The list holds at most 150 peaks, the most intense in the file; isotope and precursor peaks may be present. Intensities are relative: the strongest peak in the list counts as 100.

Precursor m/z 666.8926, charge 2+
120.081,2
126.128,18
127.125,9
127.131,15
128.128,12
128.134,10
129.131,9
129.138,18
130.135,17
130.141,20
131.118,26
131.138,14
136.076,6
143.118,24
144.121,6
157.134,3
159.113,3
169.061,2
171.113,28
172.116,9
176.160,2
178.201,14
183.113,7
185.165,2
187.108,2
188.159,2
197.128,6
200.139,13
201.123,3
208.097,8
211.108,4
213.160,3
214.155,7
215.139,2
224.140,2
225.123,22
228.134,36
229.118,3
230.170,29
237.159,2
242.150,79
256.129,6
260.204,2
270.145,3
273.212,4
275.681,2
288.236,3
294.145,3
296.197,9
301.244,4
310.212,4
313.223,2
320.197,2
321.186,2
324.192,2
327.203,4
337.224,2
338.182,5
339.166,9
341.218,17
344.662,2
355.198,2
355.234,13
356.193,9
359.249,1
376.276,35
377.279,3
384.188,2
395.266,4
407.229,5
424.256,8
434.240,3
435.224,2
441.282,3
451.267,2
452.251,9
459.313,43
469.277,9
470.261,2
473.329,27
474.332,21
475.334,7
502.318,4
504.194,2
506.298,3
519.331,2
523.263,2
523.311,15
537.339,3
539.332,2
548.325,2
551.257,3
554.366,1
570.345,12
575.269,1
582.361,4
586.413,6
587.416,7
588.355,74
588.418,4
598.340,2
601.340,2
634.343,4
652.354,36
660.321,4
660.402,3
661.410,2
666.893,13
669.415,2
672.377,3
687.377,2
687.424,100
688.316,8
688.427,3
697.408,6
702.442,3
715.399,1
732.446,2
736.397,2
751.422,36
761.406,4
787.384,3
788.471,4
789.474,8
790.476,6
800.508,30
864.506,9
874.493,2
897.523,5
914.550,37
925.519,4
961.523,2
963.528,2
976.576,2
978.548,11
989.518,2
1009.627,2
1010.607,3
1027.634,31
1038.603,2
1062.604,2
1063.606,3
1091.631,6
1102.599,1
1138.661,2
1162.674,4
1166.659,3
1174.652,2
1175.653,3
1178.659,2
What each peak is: 126.128 is reporter ion | 127.125 is reporter ion | 127.131 is reporter ion | 128.128 is reporter ion | 128.134 is reporter ion | 129.131 is reporter ion | 129.138 is reporter ion | 130.135 is reporter ion | 130.141 is reporter ion | 131.138 is reporter ion | 214.155 is a2 | 224.140 is b2-H2O | 225.123 is b2-NH3 | 230.170 is cleaved tag | 242.150 is b2 | 327.203 is int(NIV) | 337.224 is b3-H2O | 341.218 is int(LNI) | 355.234 is b3 | 356.193 is int(QLN) | 359.249 is y1-NH3 | 376.276 is y1 | 377.279 is y1 isotope | 441.282 is a4 | 451.267 is b4-H2O | 452.251 is b4-NH3 | 459.313 is y2-CH4SO | 469.277 is b4 | 523.311 is y2 | 554.366 is a5 | 582.361 is b5 | 588.355 is y3-CH4SO | 601.340 is y8-H2O++ | 634.343 is y3-H2O | 652.354 is y3 | 666.893 is prec++ | 687.424 is y4-CH4SO | 688.427 is y4-CH4SO isotope | 751.422 is y4 | 800.508 is y5-CH4SO | 864.506 is y5 | 914.550 is y6-CH4SO | 961.523 is y6-NH3 | 978.548 is y6 | 1027.634 is y7-CH4SO | 1091.631 is y7
Possible identities:
#1 LQLNIVEM[+15.9949]K[+229.1629] (confidence 99%)
Monoisotopic mass: 1331.7686 Da
Mass error: +1.6 ppm
Intensity explained: 62%
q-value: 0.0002
Residues whose order the peaks leave open: L1-Q2

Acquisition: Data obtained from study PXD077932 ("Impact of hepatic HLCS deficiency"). Species: Mus musculus. Sample details: run type: fraction series; material: liver; genotype: Hlcs floxed; time: 24 h fasted; tmt mix: eGFP-injected control and iCre-injected Hlcs liver knockout; fraction: 13. The digest was prepared with trypsin. Instrument: Orbitrap Fusion Lumos (fragmentation by HCD).